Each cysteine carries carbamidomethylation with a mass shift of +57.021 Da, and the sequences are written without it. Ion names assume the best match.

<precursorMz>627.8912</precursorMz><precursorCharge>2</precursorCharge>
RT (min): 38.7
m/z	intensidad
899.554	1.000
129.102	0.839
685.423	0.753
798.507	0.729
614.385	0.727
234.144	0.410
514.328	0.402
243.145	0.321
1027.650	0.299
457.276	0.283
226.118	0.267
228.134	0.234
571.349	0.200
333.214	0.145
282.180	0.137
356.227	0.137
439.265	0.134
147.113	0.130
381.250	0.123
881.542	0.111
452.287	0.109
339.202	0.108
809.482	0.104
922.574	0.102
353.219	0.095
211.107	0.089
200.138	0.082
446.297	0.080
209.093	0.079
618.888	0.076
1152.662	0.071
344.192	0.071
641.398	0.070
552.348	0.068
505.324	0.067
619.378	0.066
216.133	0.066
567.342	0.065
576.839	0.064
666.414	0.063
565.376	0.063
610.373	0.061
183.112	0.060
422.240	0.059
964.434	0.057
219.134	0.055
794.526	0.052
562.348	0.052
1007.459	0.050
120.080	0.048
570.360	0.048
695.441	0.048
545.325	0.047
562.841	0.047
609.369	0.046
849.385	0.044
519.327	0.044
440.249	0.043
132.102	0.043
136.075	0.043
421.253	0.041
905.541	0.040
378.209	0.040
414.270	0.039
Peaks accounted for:
| m/z | ion |
|---|---|
| 147.113 | y1 |
| 234.144 | y2 |
| 333.214 | y3 |
| 446.297 | y4 |
| 614.385 | y6 |
| 685.423 | y7 |
| 798.507 | y8 |
| 899.554 | y9 |
| 1027.650 | y10 |
| 514.328 | y10++ |
| 571.349 | y11++ |
| 228.134 | b2 |
| 356.227 | b3 |
| 457.276 | b4 |
| 570.360 | b5 |
| 641.398 | b6 |
| 809.482 | b8 |
| 922.574 | b9 |
| 129.102 | y1-H2O |
| 216.133 | y2-H2O |
| 881.542 | y9-H2O |
| 505.324 | y10-H2O++ |
| 562.348 | y11-H2O++ |
| 562.841 | y11-NH3++ |
| 211.107 | b2-NH3 |
| 339.202 | b3-NH3 |
| 439.265 | b4-H2O |
| 440.249 | b4-NH3 |
| 552.348 | b5-H2O |
| 905.541 | b9-NH3 |
| 200.138 | a2 |
| 618.888 | parent-H2O++ |
| 619.378 | parent-NH3++ |
| 243.145 | internal NK |
| 282.180 | internal IAP |
| 344.192 | internal NKT |
| 353.219 | internal IAPA |
| 381.250 | internal PALV |
| 414.270 | internal KTIA |
Putative IDs:
- INKTIAPALVSK 0.99
Modifications: none
Calculated mass: 1253.7707 Da
Intensity explained: 84%
Bonds covered: 10 of 11
Protein's organism: Homo sapiens
Stretches of unproven order: P7-A8

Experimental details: The sample was taken from Homo sapiens. Frag. method: HCD.